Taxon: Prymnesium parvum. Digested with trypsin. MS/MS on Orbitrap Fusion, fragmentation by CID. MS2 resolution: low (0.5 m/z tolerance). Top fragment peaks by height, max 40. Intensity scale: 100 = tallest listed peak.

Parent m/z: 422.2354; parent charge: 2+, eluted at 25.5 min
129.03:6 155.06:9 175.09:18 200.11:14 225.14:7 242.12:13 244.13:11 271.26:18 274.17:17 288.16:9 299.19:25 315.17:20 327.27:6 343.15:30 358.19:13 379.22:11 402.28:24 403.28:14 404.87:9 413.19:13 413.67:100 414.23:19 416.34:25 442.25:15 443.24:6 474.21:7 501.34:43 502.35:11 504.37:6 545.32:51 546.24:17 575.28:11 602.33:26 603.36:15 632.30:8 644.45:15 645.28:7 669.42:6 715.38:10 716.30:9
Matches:
* AGDVVQVR - 95%
Chemical formula: C35H62N12O12
Monoisotopic mass: 842.4610 Da
Cleavages seen: 6 of 7
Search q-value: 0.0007
Protein: RNA helicase (AB1Y20_002376, A0AB34JBI8)
Protein positions: 298-305
Species: Prymnesium parvum
Order not fixed by the main ion series: A1-G2
Identified fragments:
129.03	b2
175.09	y1
244.13	b3
274.17	y2
315.17	a4
343.15	b4
358.19	y6^2
402.28	y3
413.67	p-H2O^2
442.25	b5
443.24	b5 M+1
501.34	y4
502.35	y4 M+1
669.42	b7
715.38	y6